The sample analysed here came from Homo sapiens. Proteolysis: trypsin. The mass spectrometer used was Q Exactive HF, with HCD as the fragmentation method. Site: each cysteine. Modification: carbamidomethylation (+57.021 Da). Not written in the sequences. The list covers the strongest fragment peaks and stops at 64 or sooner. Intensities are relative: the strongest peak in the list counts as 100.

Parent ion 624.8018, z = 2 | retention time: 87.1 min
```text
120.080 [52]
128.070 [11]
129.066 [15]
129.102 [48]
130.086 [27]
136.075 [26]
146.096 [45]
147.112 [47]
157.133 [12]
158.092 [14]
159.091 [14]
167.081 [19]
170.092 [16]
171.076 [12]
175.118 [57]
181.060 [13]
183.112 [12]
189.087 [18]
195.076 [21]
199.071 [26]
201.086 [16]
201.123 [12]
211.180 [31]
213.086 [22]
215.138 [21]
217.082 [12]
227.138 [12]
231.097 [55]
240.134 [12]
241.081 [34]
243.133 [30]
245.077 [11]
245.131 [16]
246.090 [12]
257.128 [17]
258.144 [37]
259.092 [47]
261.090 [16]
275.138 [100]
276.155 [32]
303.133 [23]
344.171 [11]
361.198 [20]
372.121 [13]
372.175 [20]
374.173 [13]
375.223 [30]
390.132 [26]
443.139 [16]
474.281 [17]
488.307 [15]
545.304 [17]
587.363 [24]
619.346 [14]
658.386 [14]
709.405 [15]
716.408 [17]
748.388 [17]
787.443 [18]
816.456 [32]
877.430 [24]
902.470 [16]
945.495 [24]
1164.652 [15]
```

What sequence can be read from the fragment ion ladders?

The precursor ion (m/z 624.8018, charge 2+) has a neutral mass of 1247.589 Da.

y series from the C-terminal end, starting value H2O + H+ (19.018):
y1 147.112: +128.094 = K
y2 276.155: +129.043 = E
y3 375.223: +99.068 = V
y4 488.307: +113.084 = L/I
y5 619.346: +131.039 = M
y6 748.388: +129.042 = E
y7 877.430: +129.042 = E
Delta mass, final y ion to intact peptide (MH+): 371.17 = a gap of unknown composition

In the b series, reading runs from the N-terminus and begins at a proton (1.007):
b2 259.092: +258.085 = possibly E + E
b3 372.175: +113.083 = L/I

Partial sequence: <258.085>LEEMLVEK. Read L as L or I.

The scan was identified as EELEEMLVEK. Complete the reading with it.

258.085 Da is EE, whose residues add up to 258.085.
Whole peptide: calculated 1247.596 Da, measured 1247.589.

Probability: 90%
Matched peaks: 147.112 is y1, 276.155 is y2, 375.223 is y3, 488.307 is y4, 619.346 is y5, 748.388 is y6, 877.430 is y7, 259.092 is b2, 372.175 is b3, 129.102 is y1-H2O, 130.086 is y1-NH3, 258.144 is y2-H2O, 241.081 is b2-H2O, 231.097 is a2, 372.121 is int. EEM-H2O, 374.173 is int. EML, 390.132 is int. EEM